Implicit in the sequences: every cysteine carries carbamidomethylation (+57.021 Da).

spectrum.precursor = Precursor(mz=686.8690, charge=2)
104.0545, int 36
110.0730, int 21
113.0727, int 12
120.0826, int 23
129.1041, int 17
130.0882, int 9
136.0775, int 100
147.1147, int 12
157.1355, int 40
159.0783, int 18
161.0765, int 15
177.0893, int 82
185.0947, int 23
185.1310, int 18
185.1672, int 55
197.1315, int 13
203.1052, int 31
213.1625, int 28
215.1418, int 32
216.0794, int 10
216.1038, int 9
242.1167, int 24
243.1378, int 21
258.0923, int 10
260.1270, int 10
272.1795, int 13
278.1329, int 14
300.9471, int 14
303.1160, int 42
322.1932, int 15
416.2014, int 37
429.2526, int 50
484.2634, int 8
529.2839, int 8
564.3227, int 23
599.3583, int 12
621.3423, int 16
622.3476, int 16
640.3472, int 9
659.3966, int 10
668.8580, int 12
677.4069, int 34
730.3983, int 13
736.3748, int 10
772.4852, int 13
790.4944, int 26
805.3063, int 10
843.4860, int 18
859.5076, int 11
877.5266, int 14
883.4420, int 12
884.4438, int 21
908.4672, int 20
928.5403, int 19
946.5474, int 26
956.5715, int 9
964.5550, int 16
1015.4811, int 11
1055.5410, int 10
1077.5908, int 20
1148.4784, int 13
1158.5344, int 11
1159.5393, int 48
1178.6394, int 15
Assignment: ELLAHILSSMTTG
How sure: 99%
Modifications: none
Chemical formula: C59H101N15O20S
Error: +12.1 ppm
Cleavages seen: 8 of 12
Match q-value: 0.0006
Protein: histidine kinase (RAK27_17470, A0AAW9JY17)
Termini: one end was not made by the enzyme
Order not fixed by the main ion series: L3-H5, M10-T11, T12-G13
Ion assignments:
104.0545	Imm-M
110.0730	Imm-H
159.0783	y2-H2O
177.0893	y2
215.1418	a2
243.1378	b2
260.1270	y3-H2O
322.1932	internal LAH
564.3227	b5
622.3476	y12^2
640.3472	b12-H2O^2
659.3966	b6-H2O
677.4069	b6
772.4852	b7-H2O
790.4944	b7
859.5076	b8-H2O
877.5266	b8
946.5474	b9-H2O
964.5550	b9
1077.5908	b10-H2O
1178.6394	b11-H2O

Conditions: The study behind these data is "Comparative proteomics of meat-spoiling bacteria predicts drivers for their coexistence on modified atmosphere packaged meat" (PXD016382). Sample details: material: bacterial cells; medium: meat simulation medium; time: exponential growth phase. Peptides were generated by digestion with trypsin. Fragmentation: HCD; instrument: Q Exactive HF-X.